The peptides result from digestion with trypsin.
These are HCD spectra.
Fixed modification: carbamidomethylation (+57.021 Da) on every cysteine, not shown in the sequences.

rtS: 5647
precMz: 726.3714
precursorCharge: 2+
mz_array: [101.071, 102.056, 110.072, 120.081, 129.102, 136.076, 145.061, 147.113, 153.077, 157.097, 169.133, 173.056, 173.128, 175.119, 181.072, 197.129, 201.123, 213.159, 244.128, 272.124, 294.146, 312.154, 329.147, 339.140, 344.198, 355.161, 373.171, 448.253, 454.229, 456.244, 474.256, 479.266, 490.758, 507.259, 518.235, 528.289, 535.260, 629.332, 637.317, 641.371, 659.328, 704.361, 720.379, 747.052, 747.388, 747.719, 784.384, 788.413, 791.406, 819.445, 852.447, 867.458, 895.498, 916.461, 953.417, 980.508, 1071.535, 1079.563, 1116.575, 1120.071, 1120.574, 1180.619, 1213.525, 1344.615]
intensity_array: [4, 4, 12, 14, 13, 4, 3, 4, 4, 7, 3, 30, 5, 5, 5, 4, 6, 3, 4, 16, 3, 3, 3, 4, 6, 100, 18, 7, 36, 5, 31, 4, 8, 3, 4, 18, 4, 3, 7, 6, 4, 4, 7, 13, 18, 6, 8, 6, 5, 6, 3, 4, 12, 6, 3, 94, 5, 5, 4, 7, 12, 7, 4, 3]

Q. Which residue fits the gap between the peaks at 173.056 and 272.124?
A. Difference 99.068, in line with valine (V) (residue mass 99.068).

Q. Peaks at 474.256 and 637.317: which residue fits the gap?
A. That is a gap of 163.061, so it matches tyrosine (Y) (residue mass 163.063).

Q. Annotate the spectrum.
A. immonium E = 102.056; immonium F = 120.081; y1-H2O = 129.102; immonium Y = 136.076; a1 = 145.061; y1 = 147.113; internal VP-CO = 169.133; b1 = 173.056; internal VT-CO = 173.128; internal VP = 197.129; internal VT = 201.123; a2 = 244.128; b2 = 272.124; internal PVF = 344.198; b3-H2O = 355.161; b3 = 373.171; b4-H2O = 454.229; y4-H2O = 456.244; y4 = 474.256; y8++ = 490.758; internal PVFY = 507.259; y5 = 637.317; y6 = 784.384; y8 = 980.508; y10 = 1180.619

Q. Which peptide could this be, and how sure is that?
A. [+43.0058]-EVTVPVFYPTEK [99%]